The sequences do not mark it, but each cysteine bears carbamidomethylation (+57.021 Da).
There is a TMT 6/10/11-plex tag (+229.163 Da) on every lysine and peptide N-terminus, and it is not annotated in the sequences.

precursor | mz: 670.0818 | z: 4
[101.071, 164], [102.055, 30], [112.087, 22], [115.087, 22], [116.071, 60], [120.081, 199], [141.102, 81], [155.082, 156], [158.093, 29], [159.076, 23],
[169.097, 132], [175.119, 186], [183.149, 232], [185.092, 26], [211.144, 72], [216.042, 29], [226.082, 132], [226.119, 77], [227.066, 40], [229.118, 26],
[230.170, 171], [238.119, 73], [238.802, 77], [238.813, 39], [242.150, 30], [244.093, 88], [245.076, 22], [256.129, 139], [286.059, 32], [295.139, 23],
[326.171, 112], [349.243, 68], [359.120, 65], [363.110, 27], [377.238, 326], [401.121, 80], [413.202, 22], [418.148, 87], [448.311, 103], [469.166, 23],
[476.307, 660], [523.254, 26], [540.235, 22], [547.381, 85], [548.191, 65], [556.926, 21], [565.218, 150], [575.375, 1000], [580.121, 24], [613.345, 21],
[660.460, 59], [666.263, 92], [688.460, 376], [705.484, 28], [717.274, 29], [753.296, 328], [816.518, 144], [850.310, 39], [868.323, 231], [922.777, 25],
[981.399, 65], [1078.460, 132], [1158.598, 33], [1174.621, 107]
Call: FVVIQNEDLGPASPLDSTFY(+79.97)R
P(correct): 99%
Runners-up: none close
PTMs: phosphorylation on Y20
Chemical formula: C116[13C]4H183N27[15N]O39P
Error: -2.2 ppm
Matched intensity: 93%
Source protein: Receptor tyrosine-protein kinase erbB-2 (ERBB2, P04626)
Location: 986-1006
Species: Homo sapiens
Observed mass: 2676.298 Da
Labelled peaks:
[101.071, 164] "imm. Q", [102.055, 30] "imm. E", [112.087, 22] "imm. R-NH3", [115.087, 22] "?", [116.071, 60] "?", [120.081, 199] "imm. F", [141.102, 81] "int(PA-CO)", [155.082, 156] "int(GP)", [158.093, 29] "y1-NH3+", [159.076, 23] "int(AS)",
[169.097, 132] "int(PA)", [175.119, 186] "y1+", [183.149, 232] "int(PL-CO)", [185.092, 26] "int(SP)", [211.144, 72] "int(PL)", [216.042, 29] "imm. Y(ph)", [226.082, 132] "int(NE-H2O)", [226.119, 77] "int(GPA)", [227.066, 40] "int(ED-H2O)", [229.118, 26] "int(DL)",
[230.170, 171] "intact tag", [238.119, 73] "int(PAS-H2O)", [238.802, 77] "?", [238.813, 39] "?", [242.150, 30] "int(IQ)", [244.093, 88] "int(NE)", [245.076, 22] "int(ED)", [256.129, 139] "int(PAS)", [286.059, 32] "?", [295.139, 23] "?",
[326.171, 112] "int(PLD)", [349.243, 68] "a1+", [359.120, 65] "int(NED)", [363.110, 27] "?", [377.238, 326] "b1+", [401.121, 80] "y2-NH3+", [413.202, 22] "int(SPLD)", [418.148, 87] "y2+", [448.311, 103] "a2+", [469.166, 23] "?",
[476.307, 660] "b2+", [523.254, 26] "?", [540.235, 22] "?", [547.381, 85] "a3+", [548.191, 65] "y3-NH3+", [556.926, 21] "?", [565.218, 150] "y3+", [575.375, 1000] "b3+", [580.121, 24] "?", [613.345, 21] "?",
[660.460, 59] "a4+", [666.263, 92] "y4+", [688.460, 376] "b4+", [705.484, 28] "?", [717.274, 29] "?", [753.296, 328] "y5+", [816.518, 144] "b5+", [850.310, 39] "y6-H2O+", [868.323, 231] "y6+", [922.777, 25] "?",
[981.399, 65] "y7+", [1078.460, 132] "y8+", [1158.598, 33] "?", [1174.621, 107] "b8+"

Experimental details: The sample was obtained from Homo sapiens. Sample conditions: material: epithelial cells; health: HER2-positive breast cancer; extract: phosphotyrosine immunoprecipitation and IMAC phosphopeptide enrichment. The protease here was trypsin. The measurements used Q Exactive as the mass spectrometer and HCD for fragmentation.